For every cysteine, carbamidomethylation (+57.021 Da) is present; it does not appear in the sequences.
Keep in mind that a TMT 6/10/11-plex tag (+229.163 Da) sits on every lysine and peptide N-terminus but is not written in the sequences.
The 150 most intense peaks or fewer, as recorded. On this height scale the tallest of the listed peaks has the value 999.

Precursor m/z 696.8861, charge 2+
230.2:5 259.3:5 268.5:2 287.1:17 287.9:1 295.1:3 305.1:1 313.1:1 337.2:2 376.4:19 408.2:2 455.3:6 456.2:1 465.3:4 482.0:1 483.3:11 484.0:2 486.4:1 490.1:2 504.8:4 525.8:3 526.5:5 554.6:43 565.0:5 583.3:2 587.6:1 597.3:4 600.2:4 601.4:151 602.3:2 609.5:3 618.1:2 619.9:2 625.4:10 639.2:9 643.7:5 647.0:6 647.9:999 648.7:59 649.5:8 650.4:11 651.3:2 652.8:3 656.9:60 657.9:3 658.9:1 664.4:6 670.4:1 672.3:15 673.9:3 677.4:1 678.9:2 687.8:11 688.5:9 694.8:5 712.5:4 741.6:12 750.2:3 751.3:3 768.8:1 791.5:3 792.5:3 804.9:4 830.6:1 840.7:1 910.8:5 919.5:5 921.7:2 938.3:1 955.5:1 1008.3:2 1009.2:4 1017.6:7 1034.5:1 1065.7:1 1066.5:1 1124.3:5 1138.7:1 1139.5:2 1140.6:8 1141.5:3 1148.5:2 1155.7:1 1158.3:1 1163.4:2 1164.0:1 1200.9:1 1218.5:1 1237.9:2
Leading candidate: GPVAAS[+79.9663]PQK
ID confidence: firm
Alternative assignments: none in contention
Mass error: -0.2 ppm | Species: Mus musculus | Observed mass: 1391.758 Da | Order not fixed by the main ion series: G1-A4, A5-S6, P7-K9
Peak labels: b4 554.6; y3 601.4; y3 13C 602.3; parent-H3PO4^2 647.9

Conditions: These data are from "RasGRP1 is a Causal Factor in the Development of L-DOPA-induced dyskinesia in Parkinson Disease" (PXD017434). The sample was taken from Mus musculus. Sample details: material: striatum; treatment: L-DOPA; extract: phosphopeptide enrichment (Fe-NTA). The proteins had been digested by trypsin. The measurements used Orbitrap Fusion as the mass spectrometer and CID for fragmentation. Low-resolution MS/MS; allow 0.5 m/z on fragment masses.